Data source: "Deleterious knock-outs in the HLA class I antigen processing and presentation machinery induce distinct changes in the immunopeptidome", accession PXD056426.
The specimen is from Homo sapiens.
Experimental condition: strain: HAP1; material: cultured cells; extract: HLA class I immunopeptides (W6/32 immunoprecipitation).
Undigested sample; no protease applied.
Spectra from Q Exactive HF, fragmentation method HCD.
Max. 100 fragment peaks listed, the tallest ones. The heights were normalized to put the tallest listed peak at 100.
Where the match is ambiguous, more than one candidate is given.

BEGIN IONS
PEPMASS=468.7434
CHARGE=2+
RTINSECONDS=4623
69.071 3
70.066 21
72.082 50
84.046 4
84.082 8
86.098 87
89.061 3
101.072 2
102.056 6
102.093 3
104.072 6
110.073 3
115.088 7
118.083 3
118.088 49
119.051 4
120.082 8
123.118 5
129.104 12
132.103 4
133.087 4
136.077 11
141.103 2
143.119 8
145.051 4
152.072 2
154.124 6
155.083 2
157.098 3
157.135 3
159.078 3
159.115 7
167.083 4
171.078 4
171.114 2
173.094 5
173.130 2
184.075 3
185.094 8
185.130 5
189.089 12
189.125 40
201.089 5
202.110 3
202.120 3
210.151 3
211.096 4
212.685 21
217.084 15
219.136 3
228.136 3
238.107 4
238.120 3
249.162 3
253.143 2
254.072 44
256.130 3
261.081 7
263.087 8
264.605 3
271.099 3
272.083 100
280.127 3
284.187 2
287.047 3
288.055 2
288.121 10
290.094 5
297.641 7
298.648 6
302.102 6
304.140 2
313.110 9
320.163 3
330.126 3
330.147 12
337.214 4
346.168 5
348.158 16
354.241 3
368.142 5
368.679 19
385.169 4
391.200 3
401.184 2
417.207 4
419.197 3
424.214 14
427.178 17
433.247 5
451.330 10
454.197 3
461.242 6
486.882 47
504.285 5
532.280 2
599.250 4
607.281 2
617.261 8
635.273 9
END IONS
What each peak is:
118.09	y1 +V
189.13	y2 +A
217.08	b2 +SE
288.12	b3 +A
635.27	b6 +PSY
171.11	y2-H2O
454.20	b5-H2O
617.26	b6-H2O
189.09	a2
607.28	a6
238.12	int APS-H2O
256.13	int APS
330.15	int PSY-H2O
348.16	int PSY
385.17	int EAPS
419.20	int APSY
461.24	int PSYI
532.28	int PSYIA
70.07	imm. P
72.08	imm. V
84.05	imm. E-H2O
86.10	imm. L/I
102.06	imm. E
136.08	imm. Y
Call: SEAPSYIAV (very high)
Monoisotopic mass: 935.4600 Da
Error: +13.1 ppm
Matched intensity: 40%
Bond coverage: 5 of 8
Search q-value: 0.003
From protein: Sex comb on midleg-like protein 2 (SCML2, Q9UQR0)
Position in protein: 606-614
Species: Homo sapiens
Observed mass: 935.472 Da
Stretches of unproven order: S1-E2, P4-Y6